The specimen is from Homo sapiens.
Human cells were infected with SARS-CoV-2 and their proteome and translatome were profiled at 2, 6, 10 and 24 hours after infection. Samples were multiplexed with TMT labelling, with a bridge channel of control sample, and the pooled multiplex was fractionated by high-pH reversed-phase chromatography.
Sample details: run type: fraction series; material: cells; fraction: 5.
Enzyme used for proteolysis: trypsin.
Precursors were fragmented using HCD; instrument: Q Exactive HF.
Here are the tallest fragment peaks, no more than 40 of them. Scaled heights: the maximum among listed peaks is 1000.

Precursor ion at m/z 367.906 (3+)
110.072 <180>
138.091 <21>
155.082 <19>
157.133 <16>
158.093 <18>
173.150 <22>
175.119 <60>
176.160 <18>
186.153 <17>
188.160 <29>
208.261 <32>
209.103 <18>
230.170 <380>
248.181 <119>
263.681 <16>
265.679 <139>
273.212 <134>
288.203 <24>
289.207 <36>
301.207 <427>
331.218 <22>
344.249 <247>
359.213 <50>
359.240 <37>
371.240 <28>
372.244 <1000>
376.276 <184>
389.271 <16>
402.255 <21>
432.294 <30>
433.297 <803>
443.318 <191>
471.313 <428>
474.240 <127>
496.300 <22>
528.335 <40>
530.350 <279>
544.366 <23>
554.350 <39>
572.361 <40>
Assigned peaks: 372.244 b2, 433.297 y2, 471.313 b3, 301.207 b1, 230.170 whole tag, 530.350 y3, 344.249 a2, 443.318 a3, 376.276 y1, 265.679 y3²⁺, 273.212 a1, 572.361 b4, 554.350 b4-H2O, 544.366 a4, 155.082 int(PG)
Call: [+229.1629]-AAVTPGK[+229.1629]
Estimated confidence: 0.98
Mods: a TMT 6/10/11-plex tag on the N-terminus and a TMT 6/10/11-plex tag on K7
Source protein: Nucleolin (NCL, P19338)
Residues: 81-87
Taxon: Homo sapiens